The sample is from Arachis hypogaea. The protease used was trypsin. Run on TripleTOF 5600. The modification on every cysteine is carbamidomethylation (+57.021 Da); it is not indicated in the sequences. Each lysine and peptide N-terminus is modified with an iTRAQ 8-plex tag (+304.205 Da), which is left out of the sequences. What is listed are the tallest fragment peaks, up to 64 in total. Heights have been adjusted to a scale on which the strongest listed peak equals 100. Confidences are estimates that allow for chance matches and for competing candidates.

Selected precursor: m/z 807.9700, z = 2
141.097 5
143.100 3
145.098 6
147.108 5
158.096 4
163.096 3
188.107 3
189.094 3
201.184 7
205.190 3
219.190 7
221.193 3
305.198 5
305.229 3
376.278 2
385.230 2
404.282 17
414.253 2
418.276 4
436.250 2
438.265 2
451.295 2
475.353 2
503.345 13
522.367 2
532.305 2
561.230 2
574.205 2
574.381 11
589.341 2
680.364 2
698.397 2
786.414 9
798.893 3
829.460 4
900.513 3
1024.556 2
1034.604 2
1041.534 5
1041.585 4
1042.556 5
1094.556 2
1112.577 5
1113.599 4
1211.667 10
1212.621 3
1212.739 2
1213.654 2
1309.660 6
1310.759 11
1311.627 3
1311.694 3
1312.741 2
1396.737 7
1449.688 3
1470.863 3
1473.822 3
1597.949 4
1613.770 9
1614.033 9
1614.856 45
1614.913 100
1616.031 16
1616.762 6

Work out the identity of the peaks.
{"829.460": "y4", "1041.534": "y6", "1112.577": "y7", "1211.667": "y8", "404.282": "b1", "503.345": "b2", "574.381": "b3", "900.513": "b6", "698.397": "y3-NH3", "1094.556": "y7-H2O", "376.278": "a1", "475.353": "a2", "1614.913": "precursor"}

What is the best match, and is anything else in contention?
VVAPDNYTK (confidence 99%)

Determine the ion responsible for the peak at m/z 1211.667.
m/z 1211.667 is assigned as y8, that is, the last 8 residues (VAPDNYTK), charge 1+.